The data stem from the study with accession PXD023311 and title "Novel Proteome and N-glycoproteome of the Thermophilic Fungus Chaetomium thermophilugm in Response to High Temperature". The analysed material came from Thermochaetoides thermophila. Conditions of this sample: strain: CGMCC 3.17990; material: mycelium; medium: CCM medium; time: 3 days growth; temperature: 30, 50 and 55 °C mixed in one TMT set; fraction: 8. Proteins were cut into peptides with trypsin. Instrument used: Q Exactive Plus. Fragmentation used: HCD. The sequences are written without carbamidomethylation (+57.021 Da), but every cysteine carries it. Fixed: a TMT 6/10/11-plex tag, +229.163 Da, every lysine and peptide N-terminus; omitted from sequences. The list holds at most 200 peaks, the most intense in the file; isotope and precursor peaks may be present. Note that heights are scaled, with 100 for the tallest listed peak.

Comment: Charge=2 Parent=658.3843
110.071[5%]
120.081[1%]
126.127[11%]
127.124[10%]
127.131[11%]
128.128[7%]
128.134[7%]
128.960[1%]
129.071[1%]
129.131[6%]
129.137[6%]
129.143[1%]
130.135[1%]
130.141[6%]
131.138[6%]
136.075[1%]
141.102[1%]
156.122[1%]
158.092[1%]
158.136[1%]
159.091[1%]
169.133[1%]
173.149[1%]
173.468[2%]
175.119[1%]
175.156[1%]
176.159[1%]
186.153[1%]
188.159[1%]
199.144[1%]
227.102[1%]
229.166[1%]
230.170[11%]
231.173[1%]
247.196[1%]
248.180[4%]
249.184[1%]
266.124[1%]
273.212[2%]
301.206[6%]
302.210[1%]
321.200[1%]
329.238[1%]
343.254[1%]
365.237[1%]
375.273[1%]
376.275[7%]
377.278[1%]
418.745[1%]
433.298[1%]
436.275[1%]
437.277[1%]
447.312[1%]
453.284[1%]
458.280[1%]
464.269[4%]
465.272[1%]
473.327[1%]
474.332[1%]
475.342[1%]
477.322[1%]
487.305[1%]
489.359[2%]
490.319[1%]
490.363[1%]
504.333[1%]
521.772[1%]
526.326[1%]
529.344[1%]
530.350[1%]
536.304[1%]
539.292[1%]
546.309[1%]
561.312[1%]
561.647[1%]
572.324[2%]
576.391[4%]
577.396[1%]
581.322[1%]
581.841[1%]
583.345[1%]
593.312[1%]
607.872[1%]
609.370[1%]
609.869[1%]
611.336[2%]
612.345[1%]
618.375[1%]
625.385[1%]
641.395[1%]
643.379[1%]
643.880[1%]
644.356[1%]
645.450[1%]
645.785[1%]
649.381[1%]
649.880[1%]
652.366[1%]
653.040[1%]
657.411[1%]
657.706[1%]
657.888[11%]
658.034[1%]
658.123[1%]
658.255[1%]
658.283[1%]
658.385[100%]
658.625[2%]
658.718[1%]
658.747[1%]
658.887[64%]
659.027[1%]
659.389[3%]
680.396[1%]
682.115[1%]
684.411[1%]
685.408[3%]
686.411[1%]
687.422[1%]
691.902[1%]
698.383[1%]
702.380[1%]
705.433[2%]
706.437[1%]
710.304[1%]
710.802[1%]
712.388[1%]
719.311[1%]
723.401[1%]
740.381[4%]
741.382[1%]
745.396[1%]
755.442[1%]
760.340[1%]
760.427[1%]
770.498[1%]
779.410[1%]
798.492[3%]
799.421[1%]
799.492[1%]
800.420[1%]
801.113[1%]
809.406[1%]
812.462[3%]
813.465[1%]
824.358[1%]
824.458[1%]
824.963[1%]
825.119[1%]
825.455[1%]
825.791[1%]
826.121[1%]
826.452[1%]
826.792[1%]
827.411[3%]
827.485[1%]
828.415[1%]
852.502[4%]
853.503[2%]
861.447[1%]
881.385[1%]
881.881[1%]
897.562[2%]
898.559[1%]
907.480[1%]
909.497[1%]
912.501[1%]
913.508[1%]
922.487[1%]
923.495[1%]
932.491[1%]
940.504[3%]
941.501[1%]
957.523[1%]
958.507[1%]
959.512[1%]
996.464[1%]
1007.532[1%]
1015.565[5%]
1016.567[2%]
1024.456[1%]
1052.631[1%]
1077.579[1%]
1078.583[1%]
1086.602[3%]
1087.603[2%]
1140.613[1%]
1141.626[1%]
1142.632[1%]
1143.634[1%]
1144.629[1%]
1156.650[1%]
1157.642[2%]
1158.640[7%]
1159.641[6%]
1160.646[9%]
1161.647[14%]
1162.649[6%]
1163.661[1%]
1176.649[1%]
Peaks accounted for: y1 +K 376.275, y2 +L 489.359, y3 +S 576.391, y4 +E 705.433, y5 +F 852.502, y6 +Y 1015.565, b1 +A 301.206, b2 +Y 464.269, b3 +F 611.336, b4 +E 740.381, b5 +S 827.411, b6 +L 940.504, y4-H2O 687.422, b5-H2O 809.406, b6-H2O 922.487, a1 273.212, a2 436.275, a3 583.345, a4 712.388, a5 799.421, a6 912.501, parent-H2O 2+ 649.381, parent 2+ 658.385, imm(F) 120.081, imm(Y) 136.075, intact tag 230.170, reporter ion 126.127, reporter ion 127.124, reporter ion 127.131, reporter ion 128.128, reporter ion 128.134, reporter ion 129.131, reporter ion 129.137, reporter ion 129.143, reporter ion 130.135, reporter ion 130.141, reporter ion 131.138, intact tag isotope 231.173, b1 isotope 302.210, y1 isotope 377.278, a2 isotope 437.277, b2 isotope 465.272, y2 isotope 490.363, y3 isotope 577.396, b3 isotope 612.345, parent-H2O 2+ isotope 649.880, y4 isotope 706.437, b4 isotope 741.382, a5 isotope 800.420, b5 isotope 828.415, y5 isotope 853.503, a6 isotope 913.508, b6-H2O isotope 923.495, b6 isotope 941.501, y6 isotope 1016.567
Best hit: AYFESLK
ID confidence: 0.99
Mods: only the fixed ones
Chemical formula: C57[13C]8H100N10[15N]2O16
Calculated mass: 1314.7589 Da
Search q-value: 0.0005
Protein: Fructose-1,6-bisphosphatase (CTHT_0042460, G0SAJ0)
Protein positions: 236-242
Observed mass: 1314.754 Da
Order not shown by the fragments: none